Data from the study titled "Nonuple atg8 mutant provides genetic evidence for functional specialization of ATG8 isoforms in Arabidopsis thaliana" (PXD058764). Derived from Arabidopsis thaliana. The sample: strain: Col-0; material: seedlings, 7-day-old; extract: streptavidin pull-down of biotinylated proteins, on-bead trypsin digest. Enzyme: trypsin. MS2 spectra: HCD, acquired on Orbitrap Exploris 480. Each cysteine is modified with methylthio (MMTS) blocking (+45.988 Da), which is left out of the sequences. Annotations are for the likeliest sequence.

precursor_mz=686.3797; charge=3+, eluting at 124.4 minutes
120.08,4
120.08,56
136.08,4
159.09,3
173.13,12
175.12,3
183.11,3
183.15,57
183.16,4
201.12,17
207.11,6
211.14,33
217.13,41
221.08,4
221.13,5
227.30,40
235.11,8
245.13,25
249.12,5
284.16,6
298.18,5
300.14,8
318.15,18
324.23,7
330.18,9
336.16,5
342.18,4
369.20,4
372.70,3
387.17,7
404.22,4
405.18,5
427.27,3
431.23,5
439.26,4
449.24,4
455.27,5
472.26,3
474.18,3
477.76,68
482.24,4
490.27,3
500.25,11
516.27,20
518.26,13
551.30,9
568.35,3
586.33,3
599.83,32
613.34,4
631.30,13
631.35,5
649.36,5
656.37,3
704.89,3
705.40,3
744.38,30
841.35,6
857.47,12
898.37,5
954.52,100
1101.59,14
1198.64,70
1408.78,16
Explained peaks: 175.12 (y1+ +R), 369.20 (y3+ +HG), 516.27 (y4+ +F), 631.30 (y5+ +D), 744.38 (y6+ +L), 372.70 (y6++), 857.47 (y7+ +I), 954.52 (y8+ +P), 477.76 (y8++), 1101.59 (y9+ +F), 551.30 (y9++), 1198.64 (y10+ +P), 599.83 (y10++), 656.37 (y11++ +I), 1408.78 (y12+ +P), 704.89 (y12++), 201.12 (b2+ +LS), 449.24 (b4+ +FT), 649.36 (b6+ +SI), 183.11 (b2-H2O+), 330.18 (b3-H2O+), 431.23 (b4-H2O+), 518.26 (b5-H2O+), 173.13 (a2+), 183.15 (IP-CO internal), 207.11 (SF-CO internal), 211.14 (IP internal), 217.13 (PF-CO internal), 221.13 (FT-CO internal), 235.11 (SF internal), 245.13 (PF internal), 249.12 (FT internal), 298.18 (SIP internal), 318.15 (SFT-H2O internal), 324.23 (IPI internal), 336.16 (SFT internal), 342.18 (PFP internal), 439.26 (PILD internal), 455.27 (PIPF internal), 568.35 (PFPIL internal), 586.33 (PILDF internal), 120.08 (Imm-F), 705.40 (y12++ M+1)
Match: LSFTSIPIPFPILDFHGR
Chance of being right: 0.99
Other candidates: nothing close
Modifications: none
Chemical formula: C100H149N23O24
Precursor mass error: +1.3 ppm
Share of listed intensity explained: 85%
Observed mass: 2056.117 Da